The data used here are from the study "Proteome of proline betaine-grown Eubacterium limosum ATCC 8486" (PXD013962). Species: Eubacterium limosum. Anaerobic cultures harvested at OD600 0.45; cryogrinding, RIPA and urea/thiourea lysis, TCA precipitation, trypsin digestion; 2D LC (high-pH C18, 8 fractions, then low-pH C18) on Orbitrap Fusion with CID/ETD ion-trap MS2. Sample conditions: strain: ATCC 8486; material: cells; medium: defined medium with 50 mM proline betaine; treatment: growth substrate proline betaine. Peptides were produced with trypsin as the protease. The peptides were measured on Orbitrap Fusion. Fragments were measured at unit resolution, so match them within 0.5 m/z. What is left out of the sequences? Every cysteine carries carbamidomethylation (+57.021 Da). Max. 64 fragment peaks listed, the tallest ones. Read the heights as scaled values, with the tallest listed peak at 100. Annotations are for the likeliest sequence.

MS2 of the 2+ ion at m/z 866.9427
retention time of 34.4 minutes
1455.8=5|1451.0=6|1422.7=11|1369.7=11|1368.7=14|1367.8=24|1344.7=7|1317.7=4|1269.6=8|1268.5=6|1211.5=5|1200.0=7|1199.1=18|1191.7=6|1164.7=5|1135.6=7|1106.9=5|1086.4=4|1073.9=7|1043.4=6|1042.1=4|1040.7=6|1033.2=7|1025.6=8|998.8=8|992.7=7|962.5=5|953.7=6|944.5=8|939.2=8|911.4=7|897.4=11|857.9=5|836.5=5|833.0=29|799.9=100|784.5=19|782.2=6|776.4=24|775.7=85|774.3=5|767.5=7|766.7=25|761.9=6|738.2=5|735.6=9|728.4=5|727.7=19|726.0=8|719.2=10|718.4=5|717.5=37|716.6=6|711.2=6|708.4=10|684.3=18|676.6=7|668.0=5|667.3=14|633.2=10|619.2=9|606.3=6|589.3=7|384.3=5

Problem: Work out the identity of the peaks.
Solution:
- 708.4: y7
- 836.5: y8 +Q
- 1344.7: y12
- 633.2: b5
- 897.4: b7 +TY
- 1025.6: b8 +Q
- 1268.5: b11 +GSV
- 1367.8: b12 +V
- 684.3: b12^2
- 784.5: b14^2 +SI
- 716.6: b6-H2O
- 717.5: b6-NH3
- 775.7: b14-H2O^2
- 718.4: b6-NH3 isotope
- 1368.7: b12 isotope

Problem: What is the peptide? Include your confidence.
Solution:
1. KFIEDTYQGSVVSIF - firm

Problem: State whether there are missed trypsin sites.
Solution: Cleavage was missed after K1, for a total of 1.

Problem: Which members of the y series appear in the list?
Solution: y7, y8 and y12.